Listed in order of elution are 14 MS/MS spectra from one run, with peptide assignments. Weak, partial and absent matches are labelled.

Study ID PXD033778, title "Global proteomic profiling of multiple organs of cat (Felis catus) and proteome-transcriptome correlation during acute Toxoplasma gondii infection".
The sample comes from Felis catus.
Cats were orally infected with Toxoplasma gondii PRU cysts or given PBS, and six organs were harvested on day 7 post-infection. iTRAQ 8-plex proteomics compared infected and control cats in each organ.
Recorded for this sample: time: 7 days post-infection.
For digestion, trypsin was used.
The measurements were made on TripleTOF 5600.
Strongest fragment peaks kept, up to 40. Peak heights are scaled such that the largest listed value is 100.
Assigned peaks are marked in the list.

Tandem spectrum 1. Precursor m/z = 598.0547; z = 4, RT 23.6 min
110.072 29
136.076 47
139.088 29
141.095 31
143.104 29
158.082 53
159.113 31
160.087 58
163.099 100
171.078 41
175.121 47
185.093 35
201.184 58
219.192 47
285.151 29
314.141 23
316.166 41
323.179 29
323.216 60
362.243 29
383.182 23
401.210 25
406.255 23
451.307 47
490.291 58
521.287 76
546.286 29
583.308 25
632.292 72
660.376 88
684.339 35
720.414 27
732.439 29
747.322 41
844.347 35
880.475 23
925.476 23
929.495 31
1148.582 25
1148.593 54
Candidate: no reliable match
Observed mass: 2388.190 Da

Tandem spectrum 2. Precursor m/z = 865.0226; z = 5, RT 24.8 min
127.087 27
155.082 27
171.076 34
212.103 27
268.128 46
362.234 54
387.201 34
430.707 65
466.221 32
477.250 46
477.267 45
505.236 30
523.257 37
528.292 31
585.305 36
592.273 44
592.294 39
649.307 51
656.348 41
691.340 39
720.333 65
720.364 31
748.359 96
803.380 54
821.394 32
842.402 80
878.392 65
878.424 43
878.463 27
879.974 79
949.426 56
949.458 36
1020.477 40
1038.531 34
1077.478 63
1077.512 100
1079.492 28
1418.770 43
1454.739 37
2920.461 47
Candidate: no confident match
Observed mass: 4320.077 Da

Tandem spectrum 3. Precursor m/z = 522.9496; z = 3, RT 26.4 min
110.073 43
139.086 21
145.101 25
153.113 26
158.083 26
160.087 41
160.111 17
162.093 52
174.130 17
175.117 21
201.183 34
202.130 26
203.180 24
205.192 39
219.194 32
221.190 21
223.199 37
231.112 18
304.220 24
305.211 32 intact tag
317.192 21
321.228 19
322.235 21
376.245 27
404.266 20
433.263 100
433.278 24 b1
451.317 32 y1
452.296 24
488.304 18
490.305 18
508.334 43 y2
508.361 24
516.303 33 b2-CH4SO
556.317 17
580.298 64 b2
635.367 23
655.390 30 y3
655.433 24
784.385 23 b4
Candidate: [iTRAQ8plex]-QM[Oxidation]FGQFGK[iTRAQ8plex] 65%; else none of these 35%
Observed mass: 1565.827 Da

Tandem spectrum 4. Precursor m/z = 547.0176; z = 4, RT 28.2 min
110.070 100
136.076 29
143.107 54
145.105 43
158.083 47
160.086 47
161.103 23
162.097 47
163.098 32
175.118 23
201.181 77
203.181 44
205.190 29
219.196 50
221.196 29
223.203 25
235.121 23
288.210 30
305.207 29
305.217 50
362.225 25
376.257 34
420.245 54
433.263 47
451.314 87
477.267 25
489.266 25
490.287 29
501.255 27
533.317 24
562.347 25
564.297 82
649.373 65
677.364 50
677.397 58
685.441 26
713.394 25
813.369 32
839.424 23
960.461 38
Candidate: no confident match
Observed mass: 2184.041 Da

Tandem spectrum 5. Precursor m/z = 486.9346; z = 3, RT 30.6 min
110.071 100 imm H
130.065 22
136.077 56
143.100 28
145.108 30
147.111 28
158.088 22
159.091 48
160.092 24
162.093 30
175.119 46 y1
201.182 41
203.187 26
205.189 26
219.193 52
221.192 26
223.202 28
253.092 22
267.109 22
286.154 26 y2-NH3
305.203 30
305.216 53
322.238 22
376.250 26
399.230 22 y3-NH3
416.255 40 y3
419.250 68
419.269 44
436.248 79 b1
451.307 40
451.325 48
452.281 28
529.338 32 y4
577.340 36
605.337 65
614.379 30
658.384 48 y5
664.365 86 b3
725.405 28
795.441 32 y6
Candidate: [iTRAQ8plex]-MLDHELLQR 90%
Bonds covered: 6 of 8
Protein: CAP-Gly domain containing linker protein 2 (CLIP2, A0ABI8A3S8)
Taxon: Felis catus
Observed mass: 1457.782 Da

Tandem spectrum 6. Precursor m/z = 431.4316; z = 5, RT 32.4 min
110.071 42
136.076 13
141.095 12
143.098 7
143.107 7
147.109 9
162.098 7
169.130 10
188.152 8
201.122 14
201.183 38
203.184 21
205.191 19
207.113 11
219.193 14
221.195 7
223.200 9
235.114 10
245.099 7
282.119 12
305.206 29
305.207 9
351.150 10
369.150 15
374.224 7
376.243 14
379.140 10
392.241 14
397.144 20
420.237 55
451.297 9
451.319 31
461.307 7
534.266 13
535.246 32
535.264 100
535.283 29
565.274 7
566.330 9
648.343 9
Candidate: unidentified
Observed mass: 2152.122 Da

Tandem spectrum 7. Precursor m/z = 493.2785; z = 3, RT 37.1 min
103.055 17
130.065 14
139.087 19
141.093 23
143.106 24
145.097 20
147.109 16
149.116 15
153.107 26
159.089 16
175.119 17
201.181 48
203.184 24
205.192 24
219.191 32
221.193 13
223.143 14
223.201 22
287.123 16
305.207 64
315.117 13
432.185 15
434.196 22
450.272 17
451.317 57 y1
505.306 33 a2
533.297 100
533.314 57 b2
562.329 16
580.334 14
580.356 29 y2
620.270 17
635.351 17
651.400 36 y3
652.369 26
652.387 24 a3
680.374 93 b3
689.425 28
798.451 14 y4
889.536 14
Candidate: [iTRAQ8plex]-PMFFAEK[iTRAQ8plex] 80%; else none of these 20%
Observed mass: 1476.814 Da

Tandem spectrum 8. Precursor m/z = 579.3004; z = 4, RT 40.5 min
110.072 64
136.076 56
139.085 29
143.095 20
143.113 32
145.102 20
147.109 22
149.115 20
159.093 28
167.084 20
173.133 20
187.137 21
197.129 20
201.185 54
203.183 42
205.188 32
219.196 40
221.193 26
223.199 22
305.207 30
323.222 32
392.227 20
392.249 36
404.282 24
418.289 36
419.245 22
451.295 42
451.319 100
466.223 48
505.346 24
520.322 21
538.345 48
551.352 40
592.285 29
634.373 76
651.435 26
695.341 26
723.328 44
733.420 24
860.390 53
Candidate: no reliable match
Observed mass: 2313.172 Da

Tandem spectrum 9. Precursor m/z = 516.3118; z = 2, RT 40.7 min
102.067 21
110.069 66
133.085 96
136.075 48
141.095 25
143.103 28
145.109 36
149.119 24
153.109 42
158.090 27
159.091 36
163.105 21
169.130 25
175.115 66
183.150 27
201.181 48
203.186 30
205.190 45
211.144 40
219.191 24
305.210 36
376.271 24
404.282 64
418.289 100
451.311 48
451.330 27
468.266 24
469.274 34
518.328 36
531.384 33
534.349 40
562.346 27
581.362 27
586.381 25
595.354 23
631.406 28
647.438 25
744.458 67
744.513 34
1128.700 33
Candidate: none found
Observed mass: 1030.609 Da

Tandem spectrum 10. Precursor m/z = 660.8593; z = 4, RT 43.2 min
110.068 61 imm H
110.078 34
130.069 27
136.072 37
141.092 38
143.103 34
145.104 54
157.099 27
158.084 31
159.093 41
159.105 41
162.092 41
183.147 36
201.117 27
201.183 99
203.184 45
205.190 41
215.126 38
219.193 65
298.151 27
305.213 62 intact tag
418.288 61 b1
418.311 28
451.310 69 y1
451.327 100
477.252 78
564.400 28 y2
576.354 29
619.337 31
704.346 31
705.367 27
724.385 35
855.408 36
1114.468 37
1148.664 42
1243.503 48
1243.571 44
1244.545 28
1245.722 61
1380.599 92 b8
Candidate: [iTRAQ8plex]-IC[Carbamidomethyl]YEEDEHILGVVGGTLK[iTRAQ8plex] 30%; else none of these 70%
Observed mass: 2639.408 Da

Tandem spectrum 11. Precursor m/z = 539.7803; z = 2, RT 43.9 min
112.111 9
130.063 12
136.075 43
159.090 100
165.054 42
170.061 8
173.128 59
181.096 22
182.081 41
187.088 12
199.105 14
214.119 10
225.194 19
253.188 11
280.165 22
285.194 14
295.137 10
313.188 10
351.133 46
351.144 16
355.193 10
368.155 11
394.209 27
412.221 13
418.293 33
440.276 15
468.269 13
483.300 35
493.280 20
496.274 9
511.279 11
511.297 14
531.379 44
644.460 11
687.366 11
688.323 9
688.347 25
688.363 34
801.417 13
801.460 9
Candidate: unknown
Observed mass: 1077.546 Da

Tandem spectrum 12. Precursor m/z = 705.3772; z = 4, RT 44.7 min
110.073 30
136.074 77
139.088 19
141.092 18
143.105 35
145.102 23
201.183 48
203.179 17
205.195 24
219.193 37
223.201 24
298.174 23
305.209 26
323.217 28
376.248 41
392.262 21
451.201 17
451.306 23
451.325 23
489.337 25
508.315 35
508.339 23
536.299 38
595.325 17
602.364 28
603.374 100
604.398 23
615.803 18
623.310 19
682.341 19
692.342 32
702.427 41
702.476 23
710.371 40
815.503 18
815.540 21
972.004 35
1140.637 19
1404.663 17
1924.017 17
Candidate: not identified
Observed mass: 2817.480 Da

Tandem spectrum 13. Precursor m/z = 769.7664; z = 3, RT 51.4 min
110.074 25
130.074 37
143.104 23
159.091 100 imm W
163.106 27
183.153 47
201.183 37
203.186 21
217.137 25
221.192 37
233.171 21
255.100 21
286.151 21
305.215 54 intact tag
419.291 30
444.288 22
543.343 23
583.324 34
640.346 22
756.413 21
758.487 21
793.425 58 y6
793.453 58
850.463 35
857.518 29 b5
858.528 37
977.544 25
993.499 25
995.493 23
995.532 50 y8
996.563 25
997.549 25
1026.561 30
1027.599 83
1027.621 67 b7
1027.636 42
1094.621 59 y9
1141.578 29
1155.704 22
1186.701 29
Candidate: [iTRAQ8plex]-RVPEALGWVTTPLFNFR 70%; else none of these 30%
Observed mass: 2306.277 Da

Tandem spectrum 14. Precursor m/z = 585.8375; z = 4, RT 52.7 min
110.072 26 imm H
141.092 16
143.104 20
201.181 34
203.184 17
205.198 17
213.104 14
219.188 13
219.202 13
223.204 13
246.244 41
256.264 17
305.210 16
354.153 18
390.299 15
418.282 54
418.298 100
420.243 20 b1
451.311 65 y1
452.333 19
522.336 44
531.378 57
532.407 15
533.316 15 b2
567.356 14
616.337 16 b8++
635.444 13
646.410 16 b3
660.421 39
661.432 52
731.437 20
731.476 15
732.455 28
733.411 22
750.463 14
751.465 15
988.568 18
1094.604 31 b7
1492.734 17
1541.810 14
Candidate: [iTRAQ8plex]-DILYIGDHIFGDILK[iTRAQ8plex] 70%; else none of these 30%
Observed mass: 2339.321 Da